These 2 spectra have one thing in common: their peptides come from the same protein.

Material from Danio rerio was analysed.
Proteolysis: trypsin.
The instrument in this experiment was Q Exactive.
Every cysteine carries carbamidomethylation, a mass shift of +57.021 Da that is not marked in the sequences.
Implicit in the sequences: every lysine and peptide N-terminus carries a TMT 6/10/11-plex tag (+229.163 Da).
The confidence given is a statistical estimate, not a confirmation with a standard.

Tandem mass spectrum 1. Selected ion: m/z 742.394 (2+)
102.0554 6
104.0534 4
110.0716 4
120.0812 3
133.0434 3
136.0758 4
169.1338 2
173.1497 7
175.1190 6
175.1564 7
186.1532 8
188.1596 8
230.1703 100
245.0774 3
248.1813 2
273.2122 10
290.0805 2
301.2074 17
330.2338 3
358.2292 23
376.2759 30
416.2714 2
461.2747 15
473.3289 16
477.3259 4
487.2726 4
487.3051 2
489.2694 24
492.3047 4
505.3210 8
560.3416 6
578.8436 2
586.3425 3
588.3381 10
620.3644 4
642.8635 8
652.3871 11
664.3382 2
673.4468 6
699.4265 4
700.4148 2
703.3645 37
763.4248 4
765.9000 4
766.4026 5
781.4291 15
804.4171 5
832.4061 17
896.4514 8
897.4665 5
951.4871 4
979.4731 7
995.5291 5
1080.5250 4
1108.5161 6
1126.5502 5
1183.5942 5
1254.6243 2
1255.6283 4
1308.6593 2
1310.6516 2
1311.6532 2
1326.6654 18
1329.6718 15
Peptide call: AGMVDEFEK (99%)
Assigned peaks:
102.0554  E immonium
104.0534  M immonium
120.0812  F immonium
230.1703  cleaved tag
245.0774  internal DE
273.2122  a1
301.2074  b1
330.2338  a2
358.2292  b2
376.2759  y1
461.2747  a3
487.3051  y2-H2O
489.2694  b3
505.3210  y2
560.3416  a4
588.3381  b4
652.3871  y3
703.3645  b5
763.4248  y4-H2O
781.4291  y4
804.4171  a6
832.4061  b6
896.4514  y5
951.4871  a7
979.4731  b7
995.5291  y6
1080.5250  a8
1108.5161  b8
1183.5942  y8

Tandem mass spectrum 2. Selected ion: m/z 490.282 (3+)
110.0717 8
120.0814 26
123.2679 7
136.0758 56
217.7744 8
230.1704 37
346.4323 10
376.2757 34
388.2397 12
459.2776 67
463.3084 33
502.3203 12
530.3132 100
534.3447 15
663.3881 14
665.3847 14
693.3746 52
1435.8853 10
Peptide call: SAAAYLEASK (99%)
Assigned peaks:
136.0758  Y immonium
230.1704  cleaved tag
376.2757  y1
388.2397  b2
459.2776  b3
463.3084  y2
502.3203  a4
530.3132  b4
534.3447  y3
663.3881  y4
665.3847  a5
693.3746  b5

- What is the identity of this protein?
  ATP synthase subunit d, mitochondrial (atp5pd, Q6PC77).

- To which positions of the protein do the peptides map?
  AGMVDEFEK (64-72), SAAAYLEASK (100-109).

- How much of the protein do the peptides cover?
  Covered: 19 of 161 residues = 12%.